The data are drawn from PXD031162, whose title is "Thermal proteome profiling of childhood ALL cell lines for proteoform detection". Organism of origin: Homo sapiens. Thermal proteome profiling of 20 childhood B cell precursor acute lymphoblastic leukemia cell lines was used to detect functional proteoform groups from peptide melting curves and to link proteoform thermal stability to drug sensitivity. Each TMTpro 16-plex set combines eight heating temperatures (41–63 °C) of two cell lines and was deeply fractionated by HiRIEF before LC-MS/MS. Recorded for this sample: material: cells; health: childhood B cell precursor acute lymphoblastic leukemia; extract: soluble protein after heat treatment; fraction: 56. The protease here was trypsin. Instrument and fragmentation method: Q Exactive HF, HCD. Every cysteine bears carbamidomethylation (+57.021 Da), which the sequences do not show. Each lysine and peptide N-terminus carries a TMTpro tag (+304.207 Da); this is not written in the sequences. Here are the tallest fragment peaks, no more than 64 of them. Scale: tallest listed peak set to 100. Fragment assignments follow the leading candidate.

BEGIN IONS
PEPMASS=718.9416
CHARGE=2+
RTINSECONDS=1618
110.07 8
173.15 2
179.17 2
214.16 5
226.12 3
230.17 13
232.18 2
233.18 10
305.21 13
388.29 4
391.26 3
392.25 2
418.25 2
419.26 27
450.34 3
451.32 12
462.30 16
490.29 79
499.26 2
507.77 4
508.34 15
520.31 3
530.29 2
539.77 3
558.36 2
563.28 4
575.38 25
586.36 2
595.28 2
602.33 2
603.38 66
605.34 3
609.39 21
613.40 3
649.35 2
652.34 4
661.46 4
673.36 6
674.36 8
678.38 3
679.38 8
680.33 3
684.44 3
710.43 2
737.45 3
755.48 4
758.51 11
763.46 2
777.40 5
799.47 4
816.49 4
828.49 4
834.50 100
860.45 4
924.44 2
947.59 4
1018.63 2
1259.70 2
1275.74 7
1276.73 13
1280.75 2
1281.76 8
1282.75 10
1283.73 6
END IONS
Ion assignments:
- 451.32: y1 +K
- 508.34: y2 +G
- 609.39: y3 +T
- 737.45: y4 +Q
- 834.50: y5 +P
- 947.59: y6 +I
- 1018.63: y7 +A
- 419.26: b1 +N
- 490.29: b2 +A
- 603.38: b3 +I
- 828.49: b5 +PQ
- 816.49: y5-H2O
- 586.36: b3-NH3
- 391.26: a1
- 462.30: a2
- 575.38: a3
- 710.43: precursor-NH3(2+)
- 226.12: internal PQ
- 305.21: cleaved tag
Top hit: NAIPQTGK
Certainty: firm
Molecular formula: C51[13C]14H111N13[15N]4O18 | Matched intensity: 66% | Bond coverage: 7 of 7 | From protein: Nuclear transcription factor Y subunit beta (NFYB, P25208) | Protein's organism: Homo sapiens | Precursor neutral mass: 1435.869 Da | Order not shown by the fragments: none